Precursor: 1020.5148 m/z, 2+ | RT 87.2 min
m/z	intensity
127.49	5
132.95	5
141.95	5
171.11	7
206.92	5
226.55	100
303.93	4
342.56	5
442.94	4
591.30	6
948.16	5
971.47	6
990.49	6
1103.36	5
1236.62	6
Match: AVNLDGSFFVTQAVANQMK (confidence 60%)
Precursor neutral mass: 2039.015 Da
Fragment matches:
| m/z | ion |
|---|---|
| 171.11 | b2 |
| 591.30 | y5 |
| 990.49 | y9 |
| 1236.62 | y11 |

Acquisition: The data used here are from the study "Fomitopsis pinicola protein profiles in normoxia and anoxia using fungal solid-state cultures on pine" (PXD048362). The sample was sourced from Fomitopsis pinicola. Protein digestion was performed with trypsin. The measurements were made on Orbitrap Exploris 480.